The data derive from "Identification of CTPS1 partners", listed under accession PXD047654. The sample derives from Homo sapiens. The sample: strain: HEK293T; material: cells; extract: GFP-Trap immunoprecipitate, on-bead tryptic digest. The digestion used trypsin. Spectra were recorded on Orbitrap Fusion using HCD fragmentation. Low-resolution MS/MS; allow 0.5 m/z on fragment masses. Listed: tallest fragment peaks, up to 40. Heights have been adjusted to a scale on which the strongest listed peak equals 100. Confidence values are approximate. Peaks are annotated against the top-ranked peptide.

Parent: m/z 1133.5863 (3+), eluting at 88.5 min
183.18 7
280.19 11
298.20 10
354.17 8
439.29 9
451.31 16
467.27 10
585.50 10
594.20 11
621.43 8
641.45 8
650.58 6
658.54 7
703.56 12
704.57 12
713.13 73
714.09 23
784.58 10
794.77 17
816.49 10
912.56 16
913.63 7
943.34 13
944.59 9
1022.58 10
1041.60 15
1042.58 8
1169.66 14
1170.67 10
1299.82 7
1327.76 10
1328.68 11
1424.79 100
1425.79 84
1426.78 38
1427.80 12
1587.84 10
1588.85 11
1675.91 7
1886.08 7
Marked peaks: 451.31 y3 +YLR, 621.43 y5 +AV, 784.58 y6 +Y, 912.56 y7 +Q, 1041.60 y8 +E, 1169.66 y9 +Q, 585.50 y9(2+), 1327.76 y11 +GT, 1424.79 y12 +P, 713.13 y12(2+), 1587.84 y13 +Y, 794.77 y13(2+), 943.34 y16(2+) +PLS, 594.20 b10(2+), 1299.82 b11 +I, 650.58 b11(2+), 354.17 b3-NH3, 467.27 b4-NH3, 1022.58 b9-NH3, 641.45 b11-H2O(2+), 913.63 y7 13C, 1042.58 y8 13C, 1170.67 y9 13C, 1425.79 y12 13C, 1588.85 y13 13C
Proposed peptide: QQNIKEGLQFIQSPLSYPGTQEQYAVYLR (prob. 90%)
Modifications: none
Elemental formula: C154H236N40O47
Monoisotopic mass: 3397.7307 Da
Precursor mass error: +1.9 ppm
Bond coverage: 12 of 28
Protein: Zinc finger CCCH domain-containing protein 7A (ZC3H7A, Q8IWR0)
Protein positions: 12-40
Organism: Homo sapiens
Neutral mass: 3397.737 Da
Order taken from the database: Q1-F10, Q12-S13, P14-S16, G19-T20, A25-V26, Y27-R29